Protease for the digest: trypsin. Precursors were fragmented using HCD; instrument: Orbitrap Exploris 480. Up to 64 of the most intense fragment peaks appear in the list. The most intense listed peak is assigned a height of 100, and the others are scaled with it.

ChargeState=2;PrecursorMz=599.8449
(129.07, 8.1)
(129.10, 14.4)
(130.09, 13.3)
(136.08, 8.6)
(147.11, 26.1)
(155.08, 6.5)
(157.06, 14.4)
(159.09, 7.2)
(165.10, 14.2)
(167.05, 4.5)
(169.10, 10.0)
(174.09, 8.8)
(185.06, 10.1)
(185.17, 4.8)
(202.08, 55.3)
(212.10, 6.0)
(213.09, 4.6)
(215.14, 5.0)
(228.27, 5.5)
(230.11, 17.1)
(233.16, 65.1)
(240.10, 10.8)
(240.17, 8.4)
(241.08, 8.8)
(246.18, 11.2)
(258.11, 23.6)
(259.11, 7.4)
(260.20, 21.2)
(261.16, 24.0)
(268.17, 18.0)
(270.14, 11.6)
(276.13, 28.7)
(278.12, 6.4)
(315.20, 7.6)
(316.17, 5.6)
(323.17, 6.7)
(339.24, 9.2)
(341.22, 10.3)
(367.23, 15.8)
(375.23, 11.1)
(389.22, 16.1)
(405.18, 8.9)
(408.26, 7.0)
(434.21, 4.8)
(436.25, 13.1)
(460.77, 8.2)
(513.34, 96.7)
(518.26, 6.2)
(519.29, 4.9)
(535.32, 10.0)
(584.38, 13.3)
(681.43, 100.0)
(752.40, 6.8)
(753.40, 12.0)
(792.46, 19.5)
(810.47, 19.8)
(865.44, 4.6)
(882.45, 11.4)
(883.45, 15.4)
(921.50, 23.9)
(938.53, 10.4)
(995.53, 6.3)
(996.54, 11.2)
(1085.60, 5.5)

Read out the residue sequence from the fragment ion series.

The precursor ion at m/z 599.8449 carries charge 2+, so its neutral mass is 1197.675 Da.

In the y series, reading runs from the C-terminus and begins at water plus a proton (19.018):
y1 147.11: +128.09 = K
y2 246.18: +99.07 = V
y? 513.34: +267.16 = residues left unassigned
y? 584.38: +71.04 = A
y? 681.43: +97.05 = P
y? 810.47: +129.04 = E
y? 938.53: +128.06 = Q
y? 1085.60: +147.07 = F
MH+ - last y ion: 113.08 = L/I

b ladder as read from the N-terminus, with a proton (1.007) as the base:
b2 261.16: +260.15 = maybe F + L/I; order not shown
b3 389.22: +128.06 = Q
b4 518.26: +129.04 = E

These steps get as far as LFQEPA(267.16 Da)VK, leaving the gaps open. Read L as L or I.

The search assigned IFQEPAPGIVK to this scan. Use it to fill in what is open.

PGI weighs 267.158, for the gap of 267.16.
Peptide mass: 1197.676 Da (calculated).

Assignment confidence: 0.99
Fragment annotation:
ion	m/z
y1-H2O	129.10
y1-NH3	130.09
y1	147.11
int PG	155.08
int PA	169.10
int QE-CO	230.11
a2	233.16
int QE-H2O	240.10
y2	246.18
int QE	258.11
b2	261.16
int PGI	268.17
int FQ	276.13
int PAPG	323.17
y7++	341.22
int PGIV	367.23
b3	389.22
int FQE	405.18
int PAPGI	436.25
y9-H2O++	460.77
y5	513.34
b4	518.26
int PAPGIV	535.32
y6	584.38
y7	681.43
y8-H2O	792.46
y8	810.47
y9-NH3	921.50
y9	938.53
y10	1085.60